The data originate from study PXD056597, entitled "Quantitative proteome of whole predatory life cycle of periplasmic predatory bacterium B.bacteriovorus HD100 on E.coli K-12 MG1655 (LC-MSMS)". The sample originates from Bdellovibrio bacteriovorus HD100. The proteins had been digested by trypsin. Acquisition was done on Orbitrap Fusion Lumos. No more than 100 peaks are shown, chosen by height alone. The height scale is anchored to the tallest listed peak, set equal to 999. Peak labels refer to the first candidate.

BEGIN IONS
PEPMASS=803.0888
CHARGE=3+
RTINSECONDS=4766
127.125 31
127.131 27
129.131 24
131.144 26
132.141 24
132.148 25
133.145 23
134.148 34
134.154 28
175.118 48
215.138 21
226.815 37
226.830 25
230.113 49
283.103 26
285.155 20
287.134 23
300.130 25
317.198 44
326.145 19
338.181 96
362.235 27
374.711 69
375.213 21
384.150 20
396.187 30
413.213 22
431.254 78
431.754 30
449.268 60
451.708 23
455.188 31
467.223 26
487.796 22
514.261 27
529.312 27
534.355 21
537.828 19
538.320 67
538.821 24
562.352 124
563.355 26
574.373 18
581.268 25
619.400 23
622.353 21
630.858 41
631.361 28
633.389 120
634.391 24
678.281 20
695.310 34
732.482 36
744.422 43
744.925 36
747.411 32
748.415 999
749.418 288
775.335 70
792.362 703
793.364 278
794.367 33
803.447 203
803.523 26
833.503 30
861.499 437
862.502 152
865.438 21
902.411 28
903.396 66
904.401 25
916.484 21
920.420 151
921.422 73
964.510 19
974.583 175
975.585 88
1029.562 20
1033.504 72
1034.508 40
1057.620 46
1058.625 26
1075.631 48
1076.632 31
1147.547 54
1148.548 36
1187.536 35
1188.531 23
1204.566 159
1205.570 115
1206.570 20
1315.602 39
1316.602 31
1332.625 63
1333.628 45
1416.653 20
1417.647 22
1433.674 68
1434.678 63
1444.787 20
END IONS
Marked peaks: b5 = 748.415; y6 = 792.362; b6 = 861.499; b5 iso1 = 749.418; y6 iso1 = 793.364; b7 = 974.583; y10 = 1204.566; b6 iso1 = 862.502; y7 = 920.420; b3 = 562.352; b4 = 633.389; y10 iso1 = 1205.570; y2 = 338.181; b7 iso1 = 975.585; b2-18 = 431.254; y7 iso1 = 921.422; y8 = 1033.504; y6-17 = 775.335; y12 = 1433.674; y7-17 = 903.396; y11 = 1332.625; y12 iso1 = 1434.678; b2 = 449.268; y9 = 1147.547; internal TQ = 230.113; y1 = 175.118; b8 = 1075.631; b8-18 = 1057.620; y11 iso1 = 1333.628; y8 iso1 = 1034.508; y11-17 = 1315.602; y9 iso1 = 1148.548; y10-17 = 1187.536; reporter = 134.148; y5 = 695.310; y6 iso2 = 794.367; internal PNNE = 455.188; y11-17 iso1 = 1316.602; b8 iso1 = 1076.632; reporter = 127.125; a6 = 833.503; reporter = 134.154; y7-18 = 902.411; reporter = 127.131; b1 = 362.235; y3 = 467.223; b8-18 iso1 = 1058.625; b3 iso1 = 563.355; reporter = 131.144; internal QGN = 300.130; y4 = 581.268; reporter = 132.148; y7-17 iso1 = 904.401; b4 iso1 = 634.391; reporter = 132.141; reporter = 129.131; y10-17 iso1 = 1188.531; internal TQG = 287.134; reporter = 133.145; y7-18(2+) = 451.708; internal QGNL = 413.213; y12-17 iso1 = 1417.647; internal LT = 215.138; a3 = 534.355; internal GNL = 285.155; y10 iso2 = 1206.570; y5-17 = 678.281; y12-17 = 1416.653; internal PNN = 326.145
Proposed peptides:
#1 (tmtpro)-GSLADILTQGNLQPNNEYR 99%
Modified residues: a TMTpro tag on the N-terminus
Formula: C97[13C]7H168N28[15N]2O35
Calculated mass: 2406.2464 Da
Explained intensity: 84%
Backbone bonds with an ion: 18 of 18
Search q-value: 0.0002
Organism: Bdellovibrio bacteriovorus